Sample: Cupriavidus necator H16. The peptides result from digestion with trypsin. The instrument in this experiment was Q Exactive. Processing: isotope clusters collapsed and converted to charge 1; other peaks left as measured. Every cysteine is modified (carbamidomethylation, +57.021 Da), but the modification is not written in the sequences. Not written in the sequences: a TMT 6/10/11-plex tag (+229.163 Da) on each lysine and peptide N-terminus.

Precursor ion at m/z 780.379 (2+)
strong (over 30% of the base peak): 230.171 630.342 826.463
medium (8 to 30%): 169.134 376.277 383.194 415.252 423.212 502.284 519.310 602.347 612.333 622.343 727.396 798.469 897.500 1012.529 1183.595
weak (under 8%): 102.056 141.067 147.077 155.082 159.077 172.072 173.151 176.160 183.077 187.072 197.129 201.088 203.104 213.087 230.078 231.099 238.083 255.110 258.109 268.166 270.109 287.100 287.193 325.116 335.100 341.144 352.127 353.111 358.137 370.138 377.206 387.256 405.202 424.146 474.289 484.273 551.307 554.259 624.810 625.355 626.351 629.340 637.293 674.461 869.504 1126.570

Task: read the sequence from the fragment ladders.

Neutral mass 1558.743 Da (precursor m/z 780.379, 2+).

Series: b; read from: N-terminus; start: a proton (1.007):
b1 287.193: +286.186 = G with the terminal +229.16
b2 415.252: +128.059 = Q
b3 502.284: +87.032 = S
b4 630.342: +128.058 = Q
b5 727.396: +97.054 = P
b6 826.463: +99.067 = V
b7 897.500: +71.037 = A
b8 1012.529: +115.029 = D
b9 1126.570: +114.041 = N
b10 1183.595: +57.025 = G
(MH+ - H2O) less the final b ion: 358.15 = an unread stretch

These singly charged ions give only part of the sequence: GQSQPVADNG[358.15].

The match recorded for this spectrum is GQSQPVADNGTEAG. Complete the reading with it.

358.15 = TEAG (calculated 358.149)
Calculated mass 1558.743 Da; observed 1558.743 Da.

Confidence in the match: very strong
Peaks accounted for:
  147.077 y2
  287.193 b1
  415.252 b2
  502.284 b3
  630.342 b4
  727.396 b5
  826.463 b6
  897.500 b7
  1012.529 b8
  1126.570 b9
  1183.595 b10
  258.109 y3-H2O
  484.273 b3-H2O
  612.333 b4-H2O
  387.256 a2
  474.289 a3
  602.347 a4
  798.469 a6
  869.504 a7
  141.067 GT-H2O internal
  159.077 GT internal
  169.134 PV-CO internal
  172.072 NG internal
  183.077 EA-H2O internal
  187.072 AD internal
  197.129 PV internal
  201.088 EA internal
  203.104 TE-CO internal
  213.087 TE-H2O internal
  230.078 DN internal
  231.099 TE internal
  268.166 PVA internal
  287.100 DNG internal
  358.137 ADNG internal
  383.194 PVAD internal
  554.259 PVADNG internal
  102.056 immonium E
  230.171 tag ion